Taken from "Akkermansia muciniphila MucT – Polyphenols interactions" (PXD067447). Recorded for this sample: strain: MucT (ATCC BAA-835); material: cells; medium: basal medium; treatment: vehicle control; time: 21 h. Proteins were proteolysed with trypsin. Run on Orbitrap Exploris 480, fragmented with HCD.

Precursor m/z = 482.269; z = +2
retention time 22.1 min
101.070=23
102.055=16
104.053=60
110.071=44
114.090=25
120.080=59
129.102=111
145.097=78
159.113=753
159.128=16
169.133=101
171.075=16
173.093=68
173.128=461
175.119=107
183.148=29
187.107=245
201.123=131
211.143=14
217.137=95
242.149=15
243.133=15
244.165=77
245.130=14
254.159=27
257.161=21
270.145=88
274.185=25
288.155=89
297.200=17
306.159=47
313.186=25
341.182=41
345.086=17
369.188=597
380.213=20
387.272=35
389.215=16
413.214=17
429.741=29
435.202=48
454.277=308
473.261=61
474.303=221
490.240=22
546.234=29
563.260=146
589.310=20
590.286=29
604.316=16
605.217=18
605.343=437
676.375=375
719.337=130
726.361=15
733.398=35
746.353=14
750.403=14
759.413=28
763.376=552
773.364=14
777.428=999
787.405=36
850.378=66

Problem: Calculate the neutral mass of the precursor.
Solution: 962.523 Da, the result of (m/z minus 1.00728) times 2.

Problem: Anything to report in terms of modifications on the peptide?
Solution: None to report.

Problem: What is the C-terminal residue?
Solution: R = arginine.

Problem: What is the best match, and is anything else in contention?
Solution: {"SVTAMSIVR": "99%"}

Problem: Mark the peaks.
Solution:
  104.05 imm(M)
  145.10 int(TA-CO)
  159.11 a2
  173.09 int(TA)
  173.13 int(VT-CO)
  175.12 y1
  187.11 b2
  201.12 int(VT)
  257.16 y2-NH3
  270.15 b3-H2O
  274.19 y2
  288.16 b3
  341.18 b4-H2O
  380.21 y7-H2O²⁺
  387.27 y3
  389.22 y7²⁺
  473.26 parent-H2O²⁺
  474.30 y4
  605.34 y5
  676.38 y6
  759.41 y7-H2O
  777.43 y7

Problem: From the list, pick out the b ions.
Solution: b2 and b3.

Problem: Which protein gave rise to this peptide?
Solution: Oligopeptide/dipeptide ABC transporter, ATPase subunit (Amuc_1852, B2UN55), residues 49 to 57.

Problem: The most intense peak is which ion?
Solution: At m/z 777.428: y7, corresponding to the last 7 residues (TAMSIVR), charge 1+.

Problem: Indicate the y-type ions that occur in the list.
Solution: y1, y2, y3, y4, y5, y6 and y7.